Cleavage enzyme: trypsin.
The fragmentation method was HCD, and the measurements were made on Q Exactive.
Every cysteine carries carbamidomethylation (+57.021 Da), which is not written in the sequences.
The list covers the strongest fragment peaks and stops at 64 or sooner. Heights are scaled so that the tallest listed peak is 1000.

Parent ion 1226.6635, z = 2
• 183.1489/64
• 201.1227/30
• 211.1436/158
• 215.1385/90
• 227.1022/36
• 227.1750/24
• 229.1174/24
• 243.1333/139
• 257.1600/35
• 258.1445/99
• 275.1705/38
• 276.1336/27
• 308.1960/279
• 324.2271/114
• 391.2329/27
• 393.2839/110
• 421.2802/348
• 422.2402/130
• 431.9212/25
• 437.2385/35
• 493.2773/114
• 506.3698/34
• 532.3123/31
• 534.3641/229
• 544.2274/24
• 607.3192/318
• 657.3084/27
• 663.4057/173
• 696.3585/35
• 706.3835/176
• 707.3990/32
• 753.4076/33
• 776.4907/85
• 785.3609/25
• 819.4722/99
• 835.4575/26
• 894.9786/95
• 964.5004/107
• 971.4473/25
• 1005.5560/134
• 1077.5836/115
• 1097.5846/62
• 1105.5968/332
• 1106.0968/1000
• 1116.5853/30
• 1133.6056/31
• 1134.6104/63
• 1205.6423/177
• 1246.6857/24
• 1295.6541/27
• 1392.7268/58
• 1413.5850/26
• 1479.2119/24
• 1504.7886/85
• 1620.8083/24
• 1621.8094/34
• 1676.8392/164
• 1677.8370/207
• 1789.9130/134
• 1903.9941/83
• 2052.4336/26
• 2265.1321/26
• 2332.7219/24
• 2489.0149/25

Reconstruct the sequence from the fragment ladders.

Precursor m/z 1226.6635 at 2+ works out to 2451.312 Da neutral mass.

For the y series, read from the C-terminus and start from water plus a proton (19.018):
y2 275.1705: +256.1527 = possibly K + Q (order not shown)
y3 422.2402: +147.0697 = F
y4 493.2773: +71.0371 = A
y5 607.3192: +114.0419 = N
y6 706.3835: +99.0643 = V
y7 819.4722: +113.0887 = L/I
y8 1005.5560: +186.0838 = W
y9 1133.6056: +128.0496 = Q
y10 1246.6857: +113.0801 = L/I
y12 1504.7886: +258.1029 = perhaps E + E
y14 1676.8392: +172.0506 = possibly D + G (order not shown)
y15 1789.9130: +113.0738 = L/I
Step from the last y ion to MH+: 662.41 = an unassigned stretch

b series (read from the N-terminus; start 1.007, a proton):
b2 243.1333: +242.1260 = possibly E + L/I, or K + N (order not shown)
b4 437.2385: +194.1052 = perhaps P + P
b6 663.4057: +226.1672 = perhaps L/I + L/I
b7 776.4907: +113.0850 = L/I
b(n) 1077.5836: +301.0929 = possibly D + W (order not shown)

The complement of y 1504.7886 lies 129.05 from b 1077.5836: E
The complement of y 1246.6857 lies 129.06 from b 1077.5836: E

What the steps support is {242.1260}{194.1052}{226.1672}L{172.0506}EELQWLVNAF{256.1527}; they leave the rest open. L is written for L/I.

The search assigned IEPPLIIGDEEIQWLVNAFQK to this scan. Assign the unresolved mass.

242.1260: IE, 242.127 by calculation
194.1052: PP, 194.106 by calculation
226.1672: LI, 226.168 by calculation
172.0506: GD, 172.048 by calculation
256.1527: QK, 256.154 by calculation
Its calculated mass is 2451.305 Da, and the precursor gives 2451.312.

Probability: 0.99
Assignments: y2 (275.1705); y3 (422.2402); y4 (493.2773); y5 (607.3192); y6 (706.3835); y7 (819.4722); y8 (1005.5560); y9 (1133.6056); y10 (1246.6857); y12 (1504.7886); y14 (1676.8392); y15 (1789.9130); y19(2+) (1105.5968); b2 (243.1333); b4 (437.2385); b6 (663.4057); b7 (776.4907); b10 (1077.5836); y2-H2O (257.1600); y2-NH3 (258.1445); y9-NH3 (1116.5853); b5-H2O (532.3123); a2 (215.1385); internal-PPL (308.1960); internal-PLI (324.2271); internal-PPLI (421.2802); internal-PPLII (534.3641); y14 13C (1677.8370)